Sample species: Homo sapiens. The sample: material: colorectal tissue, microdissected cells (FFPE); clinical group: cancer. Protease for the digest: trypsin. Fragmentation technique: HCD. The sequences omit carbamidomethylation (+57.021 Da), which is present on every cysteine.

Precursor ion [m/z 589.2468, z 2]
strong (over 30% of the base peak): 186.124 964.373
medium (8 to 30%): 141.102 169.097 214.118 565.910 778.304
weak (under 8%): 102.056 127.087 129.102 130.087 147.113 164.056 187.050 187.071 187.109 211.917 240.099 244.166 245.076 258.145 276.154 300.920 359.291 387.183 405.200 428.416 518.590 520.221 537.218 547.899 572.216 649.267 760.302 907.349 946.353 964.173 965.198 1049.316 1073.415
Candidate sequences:
#1 NVGEEEDEEK (0.99)
Mods: none; Molecular formula: C46H72N12O24; Error: +0.7 ppm; Explained intensity: 77%; Source protein: Protein CLEC16A (CLEC16A, Q2KHT3); Observed mass: 1176.479 Da; Stretches of unproven order: N1-V2
Fragment matches: {"a2": 186.12, "y8": 964.37, "b2": 214.12, "y6": 778.30, "y2": 276.15, "y2-18": 258.15, "y5": 649.27, "y4": 520.22, "y1": 147.11, "y7": 907.35, "internal ED": 245.08, "y1-18": 129.10, "y8-18": 946.35, "internal GE": 187.07, "y6-18": 760.30, "y3-18": 387.18, "y3": 405.20, "y1-17": 130.09, "immonium E": 102.06}